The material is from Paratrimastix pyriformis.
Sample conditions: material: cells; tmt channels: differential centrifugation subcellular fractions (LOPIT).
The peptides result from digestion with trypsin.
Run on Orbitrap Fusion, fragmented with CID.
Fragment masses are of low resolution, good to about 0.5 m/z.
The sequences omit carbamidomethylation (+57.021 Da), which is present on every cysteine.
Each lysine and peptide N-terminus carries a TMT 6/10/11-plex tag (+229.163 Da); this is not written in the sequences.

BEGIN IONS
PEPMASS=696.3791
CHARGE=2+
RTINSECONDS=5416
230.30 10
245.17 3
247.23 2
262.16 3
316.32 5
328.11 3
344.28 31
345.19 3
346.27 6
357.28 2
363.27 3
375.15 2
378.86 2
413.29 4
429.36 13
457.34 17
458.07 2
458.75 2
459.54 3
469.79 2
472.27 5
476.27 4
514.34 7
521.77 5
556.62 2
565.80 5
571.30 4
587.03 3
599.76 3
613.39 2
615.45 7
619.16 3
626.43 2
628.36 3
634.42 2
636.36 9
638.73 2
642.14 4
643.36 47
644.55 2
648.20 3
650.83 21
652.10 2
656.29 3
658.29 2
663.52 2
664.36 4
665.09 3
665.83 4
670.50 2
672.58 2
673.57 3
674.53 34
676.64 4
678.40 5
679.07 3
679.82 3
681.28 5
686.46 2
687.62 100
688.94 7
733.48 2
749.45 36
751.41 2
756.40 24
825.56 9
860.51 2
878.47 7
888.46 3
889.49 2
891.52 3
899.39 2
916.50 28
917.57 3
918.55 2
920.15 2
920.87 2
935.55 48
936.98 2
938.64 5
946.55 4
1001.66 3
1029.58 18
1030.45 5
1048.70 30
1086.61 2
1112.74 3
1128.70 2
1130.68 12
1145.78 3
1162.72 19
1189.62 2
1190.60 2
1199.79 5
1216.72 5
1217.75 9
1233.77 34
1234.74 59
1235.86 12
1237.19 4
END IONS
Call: NLGELCITSR (confidence 99%)
Calculated monoisotopic mass: 1390.7441 Da; Explained intensity: 55%; Bonds covered: 9 of 9; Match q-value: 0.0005; Protein: Bifunctional protein FolD 2 (PAPYR_3253, A0ABQ8USU7); Location: 137-146; Organism: Paratrimastix pyriformis; Measured neutral mass: 1390.744 Da; Termini: one end was not made by the enzyme; Stretches of unproven order: none
Labelled peaks: 262.16 [y2], 363.27 [y3], 476.27 [y4], 636.36 [y5], 749.45 [y6], 878.47 [y7], 935.55 [y8], 1048.70 [y9], 344.28 [b1], 457.34 [b2], 514.34 [b3], 643.36 [b4], 756.40 [b5], 916.50 [b6], 1029.58 [b7], 1130.68 [b8], 1217.75 [b9], 245.17 [y2-NH3], 346.27 [y3-NH3], 860.51 [y7-H2O], 626.43 [b4-NH3], 1112.74 [b8-H2O], 316.32 [a1], 429.36 [a2], 615.45 [a4], 687.62 [prec-H2O(2+)], 644.55 [b4 iso1], 1030.45 [b7 iso1]